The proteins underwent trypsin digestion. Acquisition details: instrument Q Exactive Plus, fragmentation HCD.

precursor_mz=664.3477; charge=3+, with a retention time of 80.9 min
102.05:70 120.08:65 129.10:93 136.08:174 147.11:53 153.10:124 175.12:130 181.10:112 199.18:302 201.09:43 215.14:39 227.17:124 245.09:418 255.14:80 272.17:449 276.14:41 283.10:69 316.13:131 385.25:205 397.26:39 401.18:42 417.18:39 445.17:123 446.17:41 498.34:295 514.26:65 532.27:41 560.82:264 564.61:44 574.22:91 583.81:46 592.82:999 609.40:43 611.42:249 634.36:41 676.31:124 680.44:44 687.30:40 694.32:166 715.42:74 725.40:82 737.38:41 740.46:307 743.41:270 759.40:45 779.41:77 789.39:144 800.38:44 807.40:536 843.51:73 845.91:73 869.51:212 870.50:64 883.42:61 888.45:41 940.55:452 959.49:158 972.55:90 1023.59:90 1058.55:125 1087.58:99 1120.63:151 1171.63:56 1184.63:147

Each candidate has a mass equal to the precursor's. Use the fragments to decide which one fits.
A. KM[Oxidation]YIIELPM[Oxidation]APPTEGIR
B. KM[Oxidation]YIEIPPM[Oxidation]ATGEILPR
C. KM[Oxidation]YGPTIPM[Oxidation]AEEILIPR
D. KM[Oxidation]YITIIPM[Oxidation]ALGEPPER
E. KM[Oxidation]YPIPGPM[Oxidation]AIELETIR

Which one? C, KM[Oxidation]YGPTIPM[Oxidation]AEEILIPR. The b and y ions that match come to 3 for A, 5 for B, 14 for C, 2 for D and 3 for E.

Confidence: 99%
Fragment annotation: 102.05 imm. E; 136.08 imm. Y; 175.12 y1; 199.18 internal-IL-CO; 201.09 internal-AE; 215.14 internal-TI; 227.17 internal-IL; 245.09 internal-PM[Oxidation]; 255.14 y2-NH3; 272.17 y2; 276.14 b2; 316.13 internal-PM[Oxidation]A; 385.25 y3; 445.17 internal-PM[Oxidation]AE; 498.34 y4; 560.82 y10-CH4SO^2+; 574.22 internal-PM[Oxidation]AEE; 583.81 y10-H2O^2+; 592.82 y10^2+; 611.42 y5; 676.31 b6-H2O; 687.30 internal-PM[Oxidation]AEEI; 694.32 b6; 740.46 y6; 743.41 b7-CH4SO; 779.41 a7; 789.39 b7-H2O; 807.40 b7; 869.51 y7; 940.55 y8; 1023.59 y9-CH4SO; 1087.58 y9; 1120.63 y10-CH4SO; 1184.63 y10
Probable second peptide in the scan: EGNPSM[Oxidation]GC[Carbamidomethyl]AVEYAVLHLK, charge 3, m/z 664.31; its peaks: 147.11 y1; 397.26 y3; 609.40 y5; 680.44 y6; 843.51 y7; 972.55 y8